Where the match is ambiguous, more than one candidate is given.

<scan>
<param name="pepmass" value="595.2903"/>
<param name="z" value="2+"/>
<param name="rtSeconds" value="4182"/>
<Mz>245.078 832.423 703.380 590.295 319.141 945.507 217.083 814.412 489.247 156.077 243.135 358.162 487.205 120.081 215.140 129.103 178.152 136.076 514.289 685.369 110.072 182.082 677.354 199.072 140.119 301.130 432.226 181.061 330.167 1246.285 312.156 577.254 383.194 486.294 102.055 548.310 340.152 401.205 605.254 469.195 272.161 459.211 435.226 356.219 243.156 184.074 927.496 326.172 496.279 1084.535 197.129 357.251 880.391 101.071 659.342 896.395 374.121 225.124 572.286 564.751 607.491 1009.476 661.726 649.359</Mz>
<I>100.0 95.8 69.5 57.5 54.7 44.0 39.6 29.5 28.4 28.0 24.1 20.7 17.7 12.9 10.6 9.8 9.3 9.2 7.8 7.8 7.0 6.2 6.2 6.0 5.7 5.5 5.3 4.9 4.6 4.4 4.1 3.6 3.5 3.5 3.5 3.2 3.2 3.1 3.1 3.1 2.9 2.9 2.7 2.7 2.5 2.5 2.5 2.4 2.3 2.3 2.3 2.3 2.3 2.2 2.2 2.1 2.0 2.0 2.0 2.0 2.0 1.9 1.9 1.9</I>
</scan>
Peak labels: 102.055 -> E immonium; 110.072 -> H immonium; 136.076 -> Y immonium; 156.077 -> y(1); 197.129 -> int LT-H2O; 215.140 -> int LT; 217.083 -> a(2); 225.124 -> int EI-H2O; 243.135 -> int EI; 245.078 -> b(2); 272.161 -> int LTG; 301.130 -> y(2)-H2O; 319.141 -> y(2); 330.167 -> a(3); 340.152 -> b(3)-H2O; 356.219 -> int IEL; 358.162 -> b(3); 401.205 -> int ELTG; 432.226 -> y(3); 435.226 -> int TGIY; 459.211 -> a(4); 469.195 -> b(4)-H2O; 487.205 -> b(4); 489.247 -> y(4); 572.286 -> y(5)-H2O; 590.295 -> y(5); 685.369 -> y(6)-H2O; 703.380 -> y(6); 814.412 -> y(7)-H2O; 832.423 -> y(7); 927.496 -> y(8)-H2O; 945.507 -> y(8)
Putative peptide: DEIELTGIYH
Assignment confidence: firm
Mods: none
Error: -0.2 ppm
Backbone bonds with an ion: 8 of 9
From protein: DNA replication licensing factor MCM2 (MCM2, P49736)
Residues: 410-419
Taxon: Homo sapiens
Residues the ladder does not order: D1-E2

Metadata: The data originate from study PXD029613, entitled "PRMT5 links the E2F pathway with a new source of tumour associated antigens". In terms of species, the sample is from Homo sapiens. Protease treatment was omitted before the peptides were measured. Acquisition instrument: Orbitrap Fusion Lumos.